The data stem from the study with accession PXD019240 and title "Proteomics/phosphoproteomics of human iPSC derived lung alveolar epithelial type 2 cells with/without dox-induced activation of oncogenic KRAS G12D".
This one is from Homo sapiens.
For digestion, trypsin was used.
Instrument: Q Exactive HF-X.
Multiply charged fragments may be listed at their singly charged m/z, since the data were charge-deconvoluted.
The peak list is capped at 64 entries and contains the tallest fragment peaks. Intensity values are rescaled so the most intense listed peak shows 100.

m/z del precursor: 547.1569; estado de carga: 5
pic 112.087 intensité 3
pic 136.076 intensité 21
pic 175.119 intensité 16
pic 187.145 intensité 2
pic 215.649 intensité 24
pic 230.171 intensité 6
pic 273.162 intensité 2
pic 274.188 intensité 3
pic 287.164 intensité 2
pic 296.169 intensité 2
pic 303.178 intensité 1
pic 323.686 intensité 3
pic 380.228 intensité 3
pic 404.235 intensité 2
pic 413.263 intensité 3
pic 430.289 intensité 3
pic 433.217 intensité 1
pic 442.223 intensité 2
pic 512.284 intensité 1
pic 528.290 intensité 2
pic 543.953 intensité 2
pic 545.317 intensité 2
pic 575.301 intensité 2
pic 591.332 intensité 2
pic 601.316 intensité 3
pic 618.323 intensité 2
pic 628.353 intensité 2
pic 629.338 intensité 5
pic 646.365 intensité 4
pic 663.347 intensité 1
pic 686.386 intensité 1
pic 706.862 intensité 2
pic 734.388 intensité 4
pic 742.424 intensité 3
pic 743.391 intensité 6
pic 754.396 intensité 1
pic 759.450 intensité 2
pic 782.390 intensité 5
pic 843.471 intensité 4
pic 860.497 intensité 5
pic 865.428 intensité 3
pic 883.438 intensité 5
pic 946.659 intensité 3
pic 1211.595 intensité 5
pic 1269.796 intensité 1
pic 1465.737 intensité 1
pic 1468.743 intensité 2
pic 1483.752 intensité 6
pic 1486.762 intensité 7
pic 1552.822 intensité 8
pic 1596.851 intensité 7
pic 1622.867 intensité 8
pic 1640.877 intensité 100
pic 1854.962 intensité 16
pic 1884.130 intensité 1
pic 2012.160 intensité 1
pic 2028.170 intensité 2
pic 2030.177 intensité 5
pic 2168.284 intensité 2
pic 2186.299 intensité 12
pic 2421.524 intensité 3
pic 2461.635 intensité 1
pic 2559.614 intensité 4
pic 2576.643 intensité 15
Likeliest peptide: [TMT6plex]-TEIGVLLRLSHPNIIK[TMT6plex]LK[TMT6plex], 0.60
Fragment ions:
pic 112.087 intensité 3 imm R-NH3
pic 136.076 intensité 21 ?
pic 175.119 intensité 16 ?
pic 187.145 intensité 2 ?
pic 215.649 intensité 24 ?
pic 230.171 intensité 6 whole tag
pic 273.162 intensité 2 ?
pic 274.188 intensité 3 ?
pic 287.164 intensité 2 ?
pic 296.169 intensité 2 ?
pic 303.178 intensité 1 ?
pic 323.686 intensité 3 ?
pic 380.228 intensité 3 ?
pic 404.235 intensité 2 ?
pic 413.263 intensité 3 ?
pic 430.289 intensité 3 ?
pic 433.217 intensité 1 ?
pic 442.223 intensité 2 ?
pic 512.284 intensité 1 ?
pic 528.290 intensité 2 ?
pic 543.953 intensité 2 ?
pic 545.317 intensité 2 ?
pic 575.301 intensité 2 ?
pic 591.332 intensité 2 ?
pic 601.316 intensité 3 ?
pic 618.323 intensité 2 ?
pic 628.353 intensité 2 ?
pic 629.338 intensité 5 ?
pic 646.365 intensité 4 ?
pic 663.347 intensité 1 ?
pic 686.386 intensité 1 ?
pic 706.862 intensité 2 ?
pic 734.388 intensité 4 ?
pic 742.424 intensité 3 ?
pic 743.391 intensité 6 ?
pic 754.396 intensité 1 ?
pic 759.450 intensité 2 ?
pic 782.390 intensité 5 ?
pic 843.471 intensité 4 ?
pic 860.497 intensité 5 ?
pic 865.428 intensité 3 ?
pic 883.438 intensité 5 ?
pic 946.659 intensité 3 ?
pic 1211.595 intensité 5 ?
pic 1269.796 intensité 1 ?
pic 1465.737 intensité 1 ?
pic 1468.743 intensité 2 ?
pic 1483.752 intensité 6 ?
pic 1486.762 intensité 7 ?
pic 1552.822 intensité 8 ?
pic 1596.851 intensité 7 ?
pic 1622.867 intensité 8 ?
pic 1640.877 intensité 100 ?
pic 1854.962 intensité 16 ?
pic 1884.130 intensité 1 ?
pic 2012.160 intensité 1 ?
pic 2028.170 intensité 2 ?
pic 2030.177 intensité 5 ?
pic 2168.284 intensité 2 ?
pic 2186.299 intensité 12 ?
pic 2421.524 intensité 3 ?
pic 2461.635 intensité 1 ?
pic 2559.614 intensité 4 ?
pic 2576.643 intensité 15 ?